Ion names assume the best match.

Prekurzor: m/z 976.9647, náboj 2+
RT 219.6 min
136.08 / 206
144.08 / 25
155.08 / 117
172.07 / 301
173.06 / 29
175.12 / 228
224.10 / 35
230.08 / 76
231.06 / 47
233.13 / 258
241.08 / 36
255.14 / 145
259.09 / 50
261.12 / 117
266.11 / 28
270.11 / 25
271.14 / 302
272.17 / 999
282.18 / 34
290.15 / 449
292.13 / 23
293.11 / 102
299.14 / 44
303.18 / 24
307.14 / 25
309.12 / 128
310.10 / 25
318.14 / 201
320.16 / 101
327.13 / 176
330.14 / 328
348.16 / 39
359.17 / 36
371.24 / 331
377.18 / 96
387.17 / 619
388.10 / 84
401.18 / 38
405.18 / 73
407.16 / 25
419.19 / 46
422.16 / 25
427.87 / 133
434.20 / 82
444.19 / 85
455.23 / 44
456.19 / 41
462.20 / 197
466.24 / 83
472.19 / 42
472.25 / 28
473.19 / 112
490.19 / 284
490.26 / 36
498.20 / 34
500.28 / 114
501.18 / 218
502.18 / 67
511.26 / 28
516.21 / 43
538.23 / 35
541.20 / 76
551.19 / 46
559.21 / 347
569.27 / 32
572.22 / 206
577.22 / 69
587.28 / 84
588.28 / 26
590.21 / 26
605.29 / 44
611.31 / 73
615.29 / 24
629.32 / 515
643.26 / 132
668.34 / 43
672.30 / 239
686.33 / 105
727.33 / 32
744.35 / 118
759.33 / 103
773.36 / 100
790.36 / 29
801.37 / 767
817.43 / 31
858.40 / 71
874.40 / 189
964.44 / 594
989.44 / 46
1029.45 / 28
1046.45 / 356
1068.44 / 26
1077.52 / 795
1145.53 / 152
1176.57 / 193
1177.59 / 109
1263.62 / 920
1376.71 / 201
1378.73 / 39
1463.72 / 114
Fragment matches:
175.12,y1 +R
272.17,y2 +P
371.24,y3 +V
500.28,y4 +E
629.32,y5 +E
744.35,y6 +D
801.37,y7 +G
964.44,y8 +Y
1077.52,y9 +L
1263.62,y11 +SV
1376.71,y12 +I
173.06,b1 +(+43.01)-E
230.08,b2 +G
327.13,b3 +P
490.19,b4 +Y
577.22,b5 +S
255.14,y2-NH3
611.31,y5-H2O
727.33,y6-NH3
309.12,b3-H2O
472.19,b4-H2O
559.21,b5-H2O
672.30,b6-H2O
759.33,b7-H2O
858.40,b8-H2O
299.14,a3
462.20,a4
155.08,internal-GP
233.13,internal-PY-CO
241.08,internal-EE-H2O
259.09,internal-EE
261.12,internal-PY
318.14,internal-GPY
330.14,internal-PYS-H2O
348.16,internal-PYS
405.18,internal-GPYS
473.19,internal-DEEV
136.08,immonium Y
Sequences that fit:
1. (+43.01)-EGPYSISVLYGDEEVPR (prob. 99%)
PTMs: carbamylation on the N-terminus
Precursor error: -0.8 ppm
Explained intensity: 62%
Backbone bonds with an ion: 15 of 16
Source protein: Filamin-A (FLNA, P21333)
Residues: 1516-1532
Precursor neutral mass: 1951.915 Da
Residues the ladder does not order: S7-V8

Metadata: The sample comes from Homo sapiens. Experimental condition: material: eutopic endometrial stromal cells; method: SILAC spike-in standard, Q Exactive LC-MS/MS. Protein digestion was performed with trypsin. Fragmented using HCD.